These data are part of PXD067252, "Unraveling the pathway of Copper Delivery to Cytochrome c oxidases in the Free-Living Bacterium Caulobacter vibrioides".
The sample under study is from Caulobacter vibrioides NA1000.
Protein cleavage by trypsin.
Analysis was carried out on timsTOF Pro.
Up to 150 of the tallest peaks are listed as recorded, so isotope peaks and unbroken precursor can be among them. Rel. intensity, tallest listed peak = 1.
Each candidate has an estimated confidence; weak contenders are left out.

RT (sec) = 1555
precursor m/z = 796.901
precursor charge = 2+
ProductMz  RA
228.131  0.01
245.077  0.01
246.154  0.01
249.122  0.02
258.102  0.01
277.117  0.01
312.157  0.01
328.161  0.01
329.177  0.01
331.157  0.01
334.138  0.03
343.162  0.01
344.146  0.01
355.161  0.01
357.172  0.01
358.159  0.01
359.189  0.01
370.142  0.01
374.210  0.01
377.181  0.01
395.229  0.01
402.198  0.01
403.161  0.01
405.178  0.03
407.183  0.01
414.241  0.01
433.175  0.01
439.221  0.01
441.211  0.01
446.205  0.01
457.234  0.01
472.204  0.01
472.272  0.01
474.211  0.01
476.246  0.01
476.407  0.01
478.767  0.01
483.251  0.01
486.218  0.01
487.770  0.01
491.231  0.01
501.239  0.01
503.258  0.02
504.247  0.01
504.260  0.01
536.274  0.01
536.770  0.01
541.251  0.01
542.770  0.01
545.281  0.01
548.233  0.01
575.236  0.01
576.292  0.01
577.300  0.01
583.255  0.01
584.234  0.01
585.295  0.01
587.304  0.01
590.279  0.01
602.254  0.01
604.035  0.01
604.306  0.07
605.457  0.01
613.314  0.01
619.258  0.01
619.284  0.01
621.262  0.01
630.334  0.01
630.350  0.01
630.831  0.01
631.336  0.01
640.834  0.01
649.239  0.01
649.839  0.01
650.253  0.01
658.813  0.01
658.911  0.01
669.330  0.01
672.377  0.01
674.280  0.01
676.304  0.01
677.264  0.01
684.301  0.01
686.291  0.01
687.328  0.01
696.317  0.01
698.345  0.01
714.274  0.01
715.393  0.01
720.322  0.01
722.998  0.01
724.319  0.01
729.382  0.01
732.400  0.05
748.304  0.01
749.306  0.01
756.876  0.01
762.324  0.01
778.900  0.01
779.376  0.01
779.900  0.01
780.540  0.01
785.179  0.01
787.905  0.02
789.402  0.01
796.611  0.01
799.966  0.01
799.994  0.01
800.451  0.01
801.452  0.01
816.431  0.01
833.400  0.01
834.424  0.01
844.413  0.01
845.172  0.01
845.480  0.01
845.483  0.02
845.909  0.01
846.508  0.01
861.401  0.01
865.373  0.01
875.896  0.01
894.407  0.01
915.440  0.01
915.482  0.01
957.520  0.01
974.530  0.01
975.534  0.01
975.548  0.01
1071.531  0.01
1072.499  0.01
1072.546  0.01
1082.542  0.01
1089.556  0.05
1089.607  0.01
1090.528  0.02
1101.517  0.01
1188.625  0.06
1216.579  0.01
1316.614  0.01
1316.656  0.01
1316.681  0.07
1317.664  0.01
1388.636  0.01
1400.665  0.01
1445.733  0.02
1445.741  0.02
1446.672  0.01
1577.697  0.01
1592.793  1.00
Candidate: FEGAVDELKTEQAR
Confidence: 99%
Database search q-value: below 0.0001; Protein match: Localization factor PodJL (podJ, B8GXA0); Species: Caulobacter vibrioides
Labelled peaks: 1592.793 precursor; 1316.681 y12; 604.306 y5; 1188.625 y10; 732.400 y6; 1089.556 y9; 405.178 b4; 334.138 b3; 1445.733 y13; 249.122 a2; 845.483 y7; 503.258 y4; 974.530 y8; 277.117 b2; 649.839 y12-H2O^2+; 504.247 b5; 861.401 b8; 377.181 a4; 545.281 y9^2+; 358.159 int(DEL); 975.534 y8 isotope; 246.154 y2; 414.241 y7-H2O^2+; 457.234 int(VDEL); 536.274 y9-H2O^2+; 478.767 y8-H2O^2+; 630.334 y11^2+; 536.770 b10-H2O^2+; 487.770 y8^2+; 1400.665 b13-H2O; 833.400 a8; 630.831 y11^2+ isotope; 343.162 int(GAVD); 344.146 int(VDE)